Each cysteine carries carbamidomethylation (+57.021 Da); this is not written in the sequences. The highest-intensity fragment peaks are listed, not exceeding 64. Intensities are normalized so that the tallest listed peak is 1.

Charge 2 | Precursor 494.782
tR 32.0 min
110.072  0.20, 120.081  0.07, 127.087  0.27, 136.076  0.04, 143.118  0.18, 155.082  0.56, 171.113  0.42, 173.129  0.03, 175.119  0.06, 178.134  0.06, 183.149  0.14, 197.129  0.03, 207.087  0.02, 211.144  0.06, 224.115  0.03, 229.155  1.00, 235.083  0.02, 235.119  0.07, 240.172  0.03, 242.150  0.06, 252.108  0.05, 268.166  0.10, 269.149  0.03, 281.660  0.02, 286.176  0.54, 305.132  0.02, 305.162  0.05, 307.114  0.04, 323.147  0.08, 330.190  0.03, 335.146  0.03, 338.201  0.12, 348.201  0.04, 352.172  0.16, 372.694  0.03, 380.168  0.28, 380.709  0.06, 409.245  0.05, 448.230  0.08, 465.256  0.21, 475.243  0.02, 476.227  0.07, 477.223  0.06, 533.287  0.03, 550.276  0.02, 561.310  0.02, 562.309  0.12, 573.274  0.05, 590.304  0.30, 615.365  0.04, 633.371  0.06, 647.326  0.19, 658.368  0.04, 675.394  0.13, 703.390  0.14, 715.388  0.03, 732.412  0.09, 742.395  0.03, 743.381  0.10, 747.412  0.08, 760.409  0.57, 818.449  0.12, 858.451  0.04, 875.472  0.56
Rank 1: LGANHPIGPL
How sure: near certain
Could also be: n/a
Mods: none
Theoretical neutral mass: 987.5502 Da
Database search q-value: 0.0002
Neutral mass: 987.549 Da
Explained peaks:
229.155 → y(2)
286.176 → y(3)
633.371 → y(6)
747.412 → y(7)
818.449 → y(8)
875.472 → y(9)
171.113 → b(2)
242.150 → b(3)
590.304 → b(6)
703.390 → b(7)
760.409 → b(8)
380.709 → b(8)++
211.144 → y(2)-H2O
268.166 → y(3)-H2O
858.451 → y(9)-NH3
475.243 → b(5)-H2O
476.227 → b(5)-NH3
573.274 → b(6)-NH3
742.395 → b(8)-H2O
743.381 → b(8)-NH3
143.118 → a(2)
562.309 → a(6)
675.394 → a(7)
732.412 → a(8)
127.087 → internal-GP-CO
155.082 → internal-GP
224.115 → internal-NH-CO
235.119 → internal-HP
252.108 → internal-NH
323.147 → internal-ANH
348.201 → internal-HPI
380.168 → internal-GANH
110.072 → imm(H)

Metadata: Protease used: trypsin. Acquired on Q Exactive HF with HCD.